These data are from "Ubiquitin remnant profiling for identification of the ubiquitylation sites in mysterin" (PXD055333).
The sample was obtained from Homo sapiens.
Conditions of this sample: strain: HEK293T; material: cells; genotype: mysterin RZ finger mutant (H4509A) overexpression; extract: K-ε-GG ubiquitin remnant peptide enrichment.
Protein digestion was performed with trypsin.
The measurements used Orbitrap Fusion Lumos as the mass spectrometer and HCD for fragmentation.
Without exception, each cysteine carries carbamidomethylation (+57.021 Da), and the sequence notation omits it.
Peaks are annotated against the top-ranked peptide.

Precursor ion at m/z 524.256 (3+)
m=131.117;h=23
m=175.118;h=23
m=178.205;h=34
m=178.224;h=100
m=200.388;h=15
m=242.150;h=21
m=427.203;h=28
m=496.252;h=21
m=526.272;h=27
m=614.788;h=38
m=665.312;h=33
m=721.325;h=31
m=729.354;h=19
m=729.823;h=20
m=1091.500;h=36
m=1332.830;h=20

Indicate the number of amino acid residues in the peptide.
Residue count: 11.

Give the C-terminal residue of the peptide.
Arginine (R).

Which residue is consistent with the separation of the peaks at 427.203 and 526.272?
The gap is 99.069, which matches valine (V), residue mass 99.068.

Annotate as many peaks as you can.
| m/z | ion |
|---|---|
| 175.118 | y1 |
| 242.150 | b2 |
| 427.203 | y3 |
| 526.272 | y4 |
| 614.788 | y8^2 |
| 665.312 | y9^2 |
| 1091.500 | y7 |

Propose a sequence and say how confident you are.
LQTHCYK[GG]VHDR
Confidence: 99%

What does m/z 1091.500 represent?
mz=1091.500; ion=y7; description=the last 7 residues (CYKVHDR), charge 1+

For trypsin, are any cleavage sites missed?
No missed cleavages.